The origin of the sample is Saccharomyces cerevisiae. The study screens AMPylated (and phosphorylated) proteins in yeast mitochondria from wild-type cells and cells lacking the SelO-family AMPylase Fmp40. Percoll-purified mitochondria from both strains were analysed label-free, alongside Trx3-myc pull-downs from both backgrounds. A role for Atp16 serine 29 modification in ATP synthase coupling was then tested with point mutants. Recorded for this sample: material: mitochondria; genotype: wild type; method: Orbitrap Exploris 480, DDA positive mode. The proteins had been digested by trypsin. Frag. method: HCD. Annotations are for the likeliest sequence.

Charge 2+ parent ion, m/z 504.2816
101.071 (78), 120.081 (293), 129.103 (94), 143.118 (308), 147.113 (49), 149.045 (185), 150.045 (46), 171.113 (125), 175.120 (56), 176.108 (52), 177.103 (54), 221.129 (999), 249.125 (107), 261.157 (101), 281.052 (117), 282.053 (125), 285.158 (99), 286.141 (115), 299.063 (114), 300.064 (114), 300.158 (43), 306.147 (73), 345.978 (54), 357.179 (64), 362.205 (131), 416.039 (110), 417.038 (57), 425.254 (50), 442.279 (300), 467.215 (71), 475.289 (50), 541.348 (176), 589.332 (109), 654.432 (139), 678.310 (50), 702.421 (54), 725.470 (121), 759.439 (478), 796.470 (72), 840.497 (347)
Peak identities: 120.081 [Imm-F]; 129.103 [y1-H2O+]; 143.118 [int. GL-CO]; 147.113 [y1+]; 171.113 [int. GL]; 221.129 [a2+]; 249.125 [b2+]; 261.157 [y2+]; 285.158 [int. GLN]; 306.147 [b3+]; 362.205 [y3+]; 475.289 [y4+]; 589.332 [y5+]; 702.421 [y6+]; 759.439 [y7+]
Call: TFGLNLTNK
How sure: 99%
Runners-up: none
PTMs: none | Molecular formula: C45H74N12O14 | Calculated monoisotopic mass: 1006.5447 Da | Precursor error: +3.9 ppm | Intensity explained: 53% | Bonds covered: 7 of 8 | Protein: Ubiquinone biosynthesis monooxygenase COQ6, mitochondrial (COQ6, P53318) | Taxon: Saccharomyces cerevisiae | Order taken from the database: T1-F2